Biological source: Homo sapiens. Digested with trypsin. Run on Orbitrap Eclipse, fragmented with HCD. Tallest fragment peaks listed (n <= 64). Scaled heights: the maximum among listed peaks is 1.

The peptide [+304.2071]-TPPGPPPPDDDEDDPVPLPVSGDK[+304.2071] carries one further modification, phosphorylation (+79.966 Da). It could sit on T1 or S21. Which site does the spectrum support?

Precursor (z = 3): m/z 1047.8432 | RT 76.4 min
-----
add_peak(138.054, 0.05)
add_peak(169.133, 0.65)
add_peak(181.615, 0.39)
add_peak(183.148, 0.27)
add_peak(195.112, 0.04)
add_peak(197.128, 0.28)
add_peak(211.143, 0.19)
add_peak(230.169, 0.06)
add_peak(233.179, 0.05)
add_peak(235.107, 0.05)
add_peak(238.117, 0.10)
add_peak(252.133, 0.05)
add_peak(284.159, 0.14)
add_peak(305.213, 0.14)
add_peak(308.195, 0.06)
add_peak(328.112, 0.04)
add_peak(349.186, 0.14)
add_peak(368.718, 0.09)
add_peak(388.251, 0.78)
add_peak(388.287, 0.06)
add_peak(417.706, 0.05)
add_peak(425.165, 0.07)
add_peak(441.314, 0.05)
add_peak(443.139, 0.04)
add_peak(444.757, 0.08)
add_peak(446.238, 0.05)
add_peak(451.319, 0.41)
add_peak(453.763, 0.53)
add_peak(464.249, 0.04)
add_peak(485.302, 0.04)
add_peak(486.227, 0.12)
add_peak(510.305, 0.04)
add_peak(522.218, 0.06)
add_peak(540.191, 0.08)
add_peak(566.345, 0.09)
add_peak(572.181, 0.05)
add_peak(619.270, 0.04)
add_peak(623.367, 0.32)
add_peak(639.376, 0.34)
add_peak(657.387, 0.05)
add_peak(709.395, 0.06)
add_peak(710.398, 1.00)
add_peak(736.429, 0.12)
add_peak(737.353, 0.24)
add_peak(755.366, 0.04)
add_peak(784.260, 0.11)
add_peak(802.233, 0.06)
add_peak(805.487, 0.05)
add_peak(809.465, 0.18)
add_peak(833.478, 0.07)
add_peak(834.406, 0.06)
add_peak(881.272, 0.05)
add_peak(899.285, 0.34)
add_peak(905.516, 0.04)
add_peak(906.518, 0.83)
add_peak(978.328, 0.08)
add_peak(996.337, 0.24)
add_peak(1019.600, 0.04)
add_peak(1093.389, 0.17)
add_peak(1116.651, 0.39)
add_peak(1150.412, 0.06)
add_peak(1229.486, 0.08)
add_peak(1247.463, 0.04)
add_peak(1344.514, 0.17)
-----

T1 is the modified position, so the peptide reads [+304.2071]-T[+79.9663]PPGPPPPDDDEDDPVPLPVSGDK[+304.2071]. y6^2+ at 453.763, y4 at 710.398 and y6 at 906.518 can be explained by T1 but not by S21.

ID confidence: 99%
Identified fragments:
mz,ion
710.40,y4
906.52,y6
169.13,internal PV-28
453.76,y6^2+
451.32,y1
1116.65,y8
639.38,b4-98
623.37,y3
197.13,internal PV
183.15,internal PL-28
737.35,b4
211.14,internal PL
809.47,y5
305.21,tag ion
349.19,internal PPGP
284.16,internal PVS
486.23,b1
736.43,b5-98
566.35,y2
540.19,internal PPDDD
444.76,y6-18^2+
425.17,internal PPDD
833.48,b6-98
834.41,b5
522.22,internal PPPDD
308.20,internal PLP
252.13,internal PPG
446.24,internal PPGPP
572.18,internal PDDDE
510.31,y7^2+
443.14,internal PDDD
485.30,b2-98
195.11,internal PP
328.11,internal PDD
1019.60,y7
619.27,internal PPPPDD